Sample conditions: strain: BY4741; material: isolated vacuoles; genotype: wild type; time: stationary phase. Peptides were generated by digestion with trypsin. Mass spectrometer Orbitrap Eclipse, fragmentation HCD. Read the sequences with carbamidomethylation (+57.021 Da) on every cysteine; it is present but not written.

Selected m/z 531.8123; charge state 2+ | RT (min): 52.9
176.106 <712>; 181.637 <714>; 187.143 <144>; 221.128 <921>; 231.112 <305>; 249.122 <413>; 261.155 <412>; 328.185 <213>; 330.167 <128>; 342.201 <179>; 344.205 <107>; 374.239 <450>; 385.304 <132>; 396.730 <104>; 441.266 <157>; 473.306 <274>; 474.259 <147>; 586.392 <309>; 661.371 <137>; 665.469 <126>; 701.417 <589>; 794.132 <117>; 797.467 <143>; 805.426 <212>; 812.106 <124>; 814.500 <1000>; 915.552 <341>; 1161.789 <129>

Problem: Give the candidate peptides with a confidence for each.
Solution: FTLDLVLNK
Assignment confidence: near certain, 99%

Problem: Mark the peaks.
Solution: y2 261.16, y3 374.24, y4 473.31, y5 586.39, y6 701.42, y7 814.50, y8 915.55, b2 249.12, y7-NH3 797.47, b2-H2O 231.11, a2 221.13, int DLV 328.19, int TLD 330.17, int LDL 342.20, int LDLV 441.27

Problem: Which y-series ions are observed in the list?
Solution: y2, y3, y4, y5, y6, y7 and y8.

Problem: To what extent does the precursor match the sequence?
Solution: A theoretical m/z of 531.8133 puts the error at -1.9 ppm.

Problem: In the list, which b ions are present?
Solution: b2.

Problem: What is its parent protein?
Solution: Alanine/arginine aminopeptidase (AAP1, P37898), residues 617 to 625.